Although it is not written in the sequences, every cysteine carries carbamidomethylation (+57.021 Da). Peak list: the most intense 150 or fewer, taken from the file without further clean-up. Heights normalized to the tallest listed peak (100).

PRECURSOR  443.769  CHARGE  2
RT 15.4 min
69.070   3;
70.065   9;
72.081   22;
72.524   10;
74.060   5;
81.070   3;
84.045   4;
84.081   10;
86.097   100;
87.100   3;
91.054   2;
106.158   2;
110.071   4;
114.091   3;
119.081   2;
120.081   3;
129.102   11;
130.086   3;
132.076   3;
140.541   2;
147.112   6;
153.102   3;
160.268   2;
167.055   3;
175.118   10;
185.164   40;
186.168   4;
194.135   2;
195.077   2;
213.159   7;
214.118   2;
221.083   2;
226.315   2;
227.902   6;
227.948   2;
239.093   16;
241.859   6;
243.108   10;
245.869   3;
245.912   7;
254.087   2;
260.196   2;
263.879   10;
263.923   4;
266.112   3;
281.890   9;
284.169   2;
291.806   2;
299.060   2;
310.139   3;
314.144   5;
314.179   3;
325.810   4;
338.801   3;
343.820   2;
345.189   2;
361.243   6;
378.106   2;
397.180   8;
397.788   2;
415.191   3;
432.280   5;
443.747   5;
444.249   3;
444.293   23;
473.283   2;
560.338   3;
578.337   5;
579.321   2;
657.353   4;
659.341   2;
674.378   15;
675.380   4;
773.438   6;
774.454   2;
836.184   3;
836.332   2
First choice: IVNQATLK (confidence 99%)
Mods: none; Matched intensity: 54%; Backbone bonds with an ion: 6 of 7; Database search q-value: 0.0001; Protein match: gamma-glutamyl-gamma-aminobutyrate hydrolase (NITMOv2_0185, A0A0K2G6R9); Protein positions: 168-175; Protein's organism: Nitrospira moscoviensis; Measured neutral mass: 885.523 Da
Assignments:
- imm(V), 72.081
- imm(T), 74.060
- imm(Q-NH3), 84.045
- imm(K-NH3), 84.081
- imm(L/I), 86.097
- imm(L/I) M+1, 87.100
- y1-H2O, 129.102
- y1-NH3, 130.086
- y1, 147.112
- a2, 185.164
- a2 M+1, 186.168
- b2, 213.159
- int. VN, 214.118
- int. NQ, 243.108
- y2, 260.196
- int. NQA, 314.144
- y3, 361.243
- int. NQAT, 415.191
- y4, 432.280
- y5, 560.338
- y6-NH3, 657.353
- y6, 674.378
- y6 M+1, 675.380

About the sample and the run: The analysed material came from Nitrospira moscoviensis. Recorded for this sample: run type: fraction series; strain: M-1; genome: NZ_CP011801.1; material: cells; medium: NOB mineral salts medium with nitrite; setting: membrane bioreactor, steady state; extract: soluble protein fraction, high pH reversed-phase fractionated; fraction: high pH fraction 4. The sample was digested using trypsin. The instrument was Q Exactive.